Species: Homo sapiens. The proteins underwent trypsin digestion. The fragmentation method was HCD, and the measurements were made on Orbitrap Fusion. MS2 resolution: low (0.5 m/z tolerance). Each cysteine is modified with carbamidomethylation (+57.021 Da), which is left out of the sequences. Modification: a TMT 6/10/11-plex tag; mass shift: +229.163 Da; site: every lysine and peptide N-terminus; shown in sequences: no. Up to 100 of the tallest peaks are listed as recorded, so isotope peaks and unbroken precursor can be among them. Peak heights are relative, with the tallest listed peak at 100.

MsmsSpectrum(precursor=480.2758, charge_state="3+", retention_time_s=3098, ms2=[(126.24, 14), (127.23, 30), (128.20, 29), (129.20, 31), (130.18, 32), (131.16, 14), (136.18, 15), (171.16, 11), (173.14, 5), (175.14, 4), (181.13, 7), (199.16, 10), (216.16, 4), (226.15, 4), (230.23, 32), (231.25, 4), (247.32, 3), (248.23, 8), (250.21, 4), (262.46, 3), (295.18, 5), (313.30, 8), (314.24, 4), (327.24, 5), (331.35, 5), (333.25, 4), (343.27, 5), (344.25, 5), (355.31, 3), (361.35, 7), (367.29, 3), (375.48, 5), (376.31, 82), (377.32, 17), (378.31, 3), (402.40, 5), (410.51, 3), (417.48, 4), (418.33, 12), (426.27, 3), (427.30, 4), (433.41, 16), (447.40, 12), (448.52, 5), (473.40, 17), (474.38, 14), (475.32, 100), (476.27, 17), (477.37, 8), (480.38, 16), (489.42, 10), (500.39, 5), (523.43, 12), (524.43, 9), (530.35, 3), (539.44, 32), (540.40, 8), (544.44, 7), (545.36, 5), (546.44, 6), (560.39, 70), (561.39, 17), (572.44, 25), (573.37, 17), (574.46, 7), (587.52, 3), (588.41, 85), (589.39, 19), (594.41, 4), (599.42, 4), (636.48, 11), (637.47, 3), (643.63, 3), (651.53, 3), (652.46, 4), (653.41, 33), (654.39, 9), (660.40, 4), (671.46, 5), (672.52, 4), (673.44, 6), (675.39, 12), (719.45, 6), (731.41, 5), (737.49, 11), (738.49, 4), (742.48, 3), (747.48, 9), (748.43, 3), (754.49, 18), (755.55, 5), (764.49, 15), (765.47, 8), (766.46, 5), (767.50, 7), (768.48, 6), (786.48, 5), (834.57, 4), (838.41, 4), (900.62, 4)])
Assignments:
- 475.32: b3
- 588.41: b4
- 376.31: y1
- 653.41: y3
- 539.44: y2
- 589.39: b4 13C
- 754.49: y4
- 377.32: y1 13C
- 476.27: b3 13C
- 136.18: Imm-Y
- 447.40: a3
- 418.33: b2
- 523.43: b8-H2O++
- 737.49: y4-NH3
- 654.39: y3 13C
- 540.40: y2 13C
- 361.35: b1
- 755.55: y4 13C
- 786.48: b6
- 900.62: b7
- 738.49: y4-NH3 13C
- 333.25: a1
- 426.27: y5++
ID: MGGIPTNYK
Assignment confidence: secure
Modifications: only the fixed ones; Calculated mass: 1437.8056 Da; Precursor error: +0.0 ppm; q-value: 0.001; Source protein: Succinate dehydrogenase [ubiquinone] flavoprotein subunit, mitochondrial (SDHA, P31040); Protein's organism: Homo sapiens; Peptide ends: one end was not made by the enzyme; Order not shown by the fragments: none